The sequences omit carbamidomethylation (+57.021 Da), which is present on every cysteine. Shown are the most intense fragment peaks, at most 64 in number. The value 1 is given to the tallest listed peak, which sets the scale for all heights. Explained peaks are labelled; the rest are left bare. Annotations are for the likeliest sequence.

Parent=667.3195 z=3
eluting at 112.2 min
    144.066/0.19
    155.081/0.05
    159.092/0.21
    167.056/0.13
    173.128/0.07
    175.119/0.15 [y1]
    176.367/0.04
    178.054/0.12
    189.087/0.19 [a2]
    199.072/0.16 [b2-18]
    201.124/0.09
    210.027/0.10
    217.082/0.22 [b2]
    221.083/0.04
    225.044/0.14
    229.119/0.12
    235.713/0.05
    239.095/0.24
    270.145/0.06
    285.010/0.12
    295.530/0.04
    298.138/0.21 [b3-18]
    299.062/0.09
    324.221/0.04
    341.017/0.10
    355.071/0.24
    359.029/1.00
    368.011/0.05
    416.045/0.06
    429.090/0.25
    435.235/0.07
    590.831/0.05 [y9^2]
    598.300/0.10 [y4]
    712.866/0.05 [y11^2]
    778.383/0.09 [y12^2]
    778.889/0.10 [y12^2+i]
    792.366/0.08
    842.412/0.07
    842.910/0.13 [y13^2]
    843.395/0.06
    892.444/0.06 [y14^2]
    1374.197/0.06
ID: DTVEMN(deam)EAILREPYYR, fairly high
Mods: deamidation on N6
Calculated monoisotopic mass: 1998.9357 Da
Precursor mass error: +0.5 ppm
Cleavages seen: 7 of 15
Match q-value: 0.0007
Organism: Leishmania tarentolae

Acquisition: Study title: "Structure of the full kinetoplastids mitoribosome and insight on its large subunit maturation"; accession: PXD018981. The study's record names Leishmania tarentolae and Trypanosoma cruzi cruzi. Digestion: trypsin. Instrument used: Q Exactive.